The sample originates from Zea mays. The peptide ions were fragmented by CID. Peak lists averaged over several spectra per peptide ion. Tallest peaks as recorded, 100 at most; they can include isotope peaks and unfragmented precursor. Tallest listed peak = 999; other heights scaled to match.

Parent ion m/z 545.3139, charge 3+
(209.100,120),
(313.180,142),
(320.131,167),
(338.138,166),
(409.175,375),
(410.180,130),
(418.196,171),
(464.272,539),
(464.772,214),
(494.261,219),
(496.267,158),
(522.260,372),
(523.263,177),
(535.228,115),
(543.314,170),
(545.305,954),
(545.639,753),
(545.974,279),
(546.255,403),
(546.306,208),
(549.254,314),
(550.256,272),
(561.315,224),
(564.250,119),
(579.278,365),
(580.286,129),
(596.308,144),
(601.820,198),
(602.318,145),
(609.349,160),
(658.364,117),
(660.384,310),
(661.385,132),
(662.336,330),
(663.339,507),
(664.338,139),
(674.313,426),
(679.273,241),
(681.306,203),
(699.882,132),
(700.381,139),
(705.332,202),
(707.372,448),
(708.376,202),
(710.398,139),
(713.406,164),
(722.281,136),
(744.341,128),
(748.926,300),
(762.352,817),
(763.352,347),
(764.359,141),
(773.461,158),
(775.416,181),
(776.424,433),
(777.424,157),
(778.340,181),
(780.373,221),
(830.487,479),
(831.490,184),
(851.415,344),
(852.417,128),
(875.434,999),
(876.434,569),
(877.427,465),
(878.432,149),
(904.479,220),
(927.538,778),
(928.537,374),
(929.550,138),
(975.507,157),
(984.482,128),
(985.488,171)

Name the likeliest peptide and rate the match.
HAEAIGKPGLVEITAK (very high)

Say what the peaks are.
209.100,b2+
320.131,b3-H2O+
338.138,b3+
409.175,b4+
410.180,b4+ M+1
464.272,y9++
464.772,y9++ M+1
494.261,a5+
496.267,internal-PGLVE
522.260,b5+
523.263,b5+ M+1
545.305,precursor+++
545.639,precursor+++ M+1
545.974,precursor+++ M+2
546.306,precursor+++ M+3
561.315,y5+
579.278,b6+
580.286,b6+ M+1
601.820,b12++
602.318,b12++ M+1
609.349,internal-PGLVEI
658.364,b13++
660.384,y6+
661.385,y6+ M+1
699.882,b14-H2O++
700.381,b14-NH3++
707.372,b7+
708.376,b7+ M+1
713.406,y14++
748.926,y15++
773.461,y7+
830.487,y8+
831.490,y8+ M+1
927.538,y9+
928.537,y9+ M+1
929.550,y9+ M+2

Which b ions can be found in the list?
b2, b3, b4, b5, b6, b7, b12 and b13.

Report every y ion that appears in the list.
y5, y6, y7, y8, y9, y14 and y15.